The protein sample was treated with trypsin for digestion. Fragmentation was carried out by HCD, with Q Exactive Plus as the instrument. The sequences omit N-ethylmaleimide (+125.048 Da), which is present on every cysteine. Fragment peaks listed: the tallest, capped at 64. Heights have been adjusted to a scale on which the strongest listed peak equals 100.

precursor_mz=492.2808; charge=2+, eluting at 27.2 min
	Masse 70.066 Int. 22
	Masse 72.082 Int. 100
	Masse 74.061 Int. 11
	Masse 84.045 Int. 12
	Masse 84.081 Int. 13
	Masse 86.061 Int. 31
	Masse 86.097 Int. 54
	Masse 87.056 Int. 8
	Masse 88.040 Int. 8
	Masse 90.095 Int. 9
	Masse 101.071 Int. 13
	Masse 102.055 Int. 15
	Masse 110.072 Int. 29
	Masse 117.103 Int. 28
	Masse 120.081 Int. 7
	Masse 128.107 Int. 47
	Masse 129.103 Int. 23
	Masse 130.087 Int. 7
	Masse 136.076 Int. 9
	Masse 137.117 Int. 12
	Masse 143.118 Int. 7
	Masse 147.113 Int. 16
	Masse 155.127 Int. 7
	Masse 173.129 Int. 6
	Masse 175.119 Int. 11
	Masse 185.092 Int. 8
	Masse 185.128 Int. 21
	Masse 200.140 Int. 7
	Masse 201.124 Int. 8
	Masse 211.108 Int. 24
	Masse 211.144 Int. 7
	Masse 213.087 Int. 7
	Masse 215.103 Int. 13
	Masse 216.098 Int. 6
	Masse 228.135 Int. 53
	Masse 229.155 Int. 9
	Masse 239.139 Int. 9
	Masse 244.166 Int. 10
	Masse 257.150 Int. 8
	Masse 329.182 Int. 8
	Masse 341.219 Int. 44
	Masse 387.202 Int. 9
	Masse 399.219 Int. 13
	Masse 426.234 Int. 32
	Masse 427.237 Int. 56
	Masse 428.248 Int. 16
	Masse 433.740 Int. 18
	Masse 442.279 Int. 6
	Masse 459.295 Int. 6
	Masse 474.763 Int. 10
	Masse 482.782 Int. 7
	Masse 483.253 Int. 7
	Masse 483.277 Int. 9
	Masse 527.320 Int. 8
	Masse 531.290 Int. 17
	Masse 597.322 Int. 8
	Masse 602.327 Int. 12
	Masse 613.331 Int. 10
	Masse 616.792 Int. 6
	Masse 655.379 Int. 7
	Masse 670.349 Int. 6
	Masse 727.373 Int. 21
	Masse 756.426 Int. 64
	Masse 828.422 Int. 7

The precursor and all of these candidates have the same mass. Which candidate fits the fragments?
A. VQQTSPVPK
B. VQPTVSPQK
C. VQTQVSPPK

VQTQVSPPK (C). The number of matched b and y ions is 5 for A, 4 for B and 9 for C.

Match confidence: confident
Explained peaks:
| m/z | ion |
|---|---|
| 70.066 | imm(P) |
| 72.082 | imm(V) |
| 74.061 | imm(T) |
| 84.045 | imm(Q-NH3) |
| 84.081 | imm(K-NH3) |
| 101.071 | imm(Q) |
| 129.103 | y1-H2O |
| 130.087 | y1-NH3 |
| 147.113 | y1 |
| 200.140 | a2 |
| 211.108 | b2-NH3 |
| 228.135 | b2 |
| 244.166 | y2 |
| 329.182 | b3 |
| 341.219 | y3 |
| 428.248 | y4 |
| 433.740 | y8-H2O(2+) |
| 483.277 | precursor-H2O(2+) |
| 527.320 | y5 |
| 655.379 | y6 |
| 756.426 | y7 |